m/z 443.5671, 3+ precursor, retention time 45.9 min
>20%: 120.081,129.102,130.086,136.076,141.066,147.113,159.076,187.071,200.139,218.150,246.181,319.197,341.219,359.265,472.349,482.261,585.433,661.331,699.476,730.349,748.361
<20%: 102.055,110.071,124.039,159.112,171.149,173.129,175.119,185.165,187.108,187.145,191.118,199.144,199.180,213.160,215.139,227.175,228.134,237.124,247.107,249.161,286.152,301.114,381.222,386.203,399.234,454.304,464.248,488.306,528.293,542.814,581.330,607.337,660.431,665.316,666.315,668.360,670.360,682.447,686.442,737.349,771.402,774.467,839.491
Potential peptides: {"ERLFDSVYTAK": "very strong"}
Elemental formula: C60H93N15O19 | Calculated monoisotopic mass: 1327.6772 Da | Error: +1.7 ppm | Share of listed intensity explained: 42% | Bond coverage: 8 of 10 | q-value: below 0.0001 | Measured neutral mass: 1327.679 Da | Order taken from the database: E1-R2, F4-D5
Fragment matches: 102.055 = a1, 120.081 = imm F, 129.102 = y1-H2O, 130.086 = y1-NH3, 136.076 = imm Y, 147.113 = y1, 191.118 = b3-H2O 2+, 200.139 = y2-H2O, 218.150 = y2, 286.152 = b2, 319.197 = y3, 381.222 = b3-H2O, 399.234 = b3, 464.248 = y4-H2O, 482.261 = y4, 528.293 = b4-H2O, 581.330 = y5, 661.331 = b5, 668.360 = y6, 730.349 = b6-H2O, 748.361 = b6

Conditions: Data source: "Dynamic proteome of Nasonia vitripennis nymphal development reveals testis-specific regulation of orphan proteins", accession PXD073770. Origin (species): Nasonia vitripennis. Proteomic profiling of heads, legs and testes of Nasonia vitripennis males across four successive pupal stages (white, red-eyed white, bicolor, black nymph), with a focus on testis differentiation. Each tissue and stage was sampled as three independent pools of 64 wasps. The peptides come from proteins digested with trypsin. The instrument was Q Exactive HF.